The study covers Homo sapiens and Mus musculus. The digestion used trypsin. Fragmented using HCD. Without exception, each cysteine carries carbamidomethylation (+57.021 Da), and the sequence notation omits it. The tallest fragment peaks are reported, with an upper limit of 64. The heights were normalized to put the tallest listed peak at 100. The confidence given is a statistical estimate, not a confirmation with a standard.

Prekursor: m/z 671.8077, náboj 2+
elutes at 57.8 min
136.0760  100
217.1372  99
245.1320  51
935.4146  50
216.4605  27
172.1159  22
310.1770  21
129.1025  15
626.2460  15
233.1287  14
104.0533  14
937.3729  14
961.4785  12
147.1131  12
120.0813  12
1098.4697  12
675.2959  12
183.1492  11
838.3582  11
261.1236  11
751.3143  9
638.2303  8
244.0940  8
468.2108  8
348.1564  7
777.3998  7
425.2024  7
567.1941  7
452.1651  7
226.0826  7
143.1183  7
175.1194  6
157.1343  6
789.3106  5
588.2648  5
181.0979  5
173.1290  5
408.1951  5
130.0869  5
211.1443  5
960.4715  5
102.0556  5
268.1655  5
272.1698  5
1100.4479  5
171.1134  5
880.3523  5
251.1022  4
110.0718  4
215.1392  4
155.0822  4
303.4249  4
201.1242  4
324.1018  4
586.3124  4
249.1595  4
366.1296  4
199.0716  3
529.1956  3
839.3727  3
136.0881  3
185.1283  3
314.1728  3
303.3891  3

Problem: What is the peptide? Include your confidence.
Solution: MLYPYSYDYK
Reliability: 0.99
Competing matches: n/a

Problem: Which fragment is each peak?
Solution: 104.05 = immonium M; 129.10 = y(1)-H2O; 130.09 = y(1)-NH3; 136.08 = immonium Y; 147.11 = y(1); 217.14 = a(2); 233.13 = int YP-CO; 245.13 = b(2); 251.10 = int YS; 261.12 = int YP; 310.18 = y(2); 348.16 = int PYS; 366.13 = int SYD; 408.20 = b(3); 425.20 = y(3); 468.21 = y(7)^2; 529.20 = int YSYD; 588.26 = y(4); 626.25 = int PYSYD; 675.30 = y(5); 789.31 = int PYSYDY; 838.36 = y(6); 935.41 = y(7); 1098.47 = y(8)

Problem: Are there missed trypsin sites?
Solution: None were missed.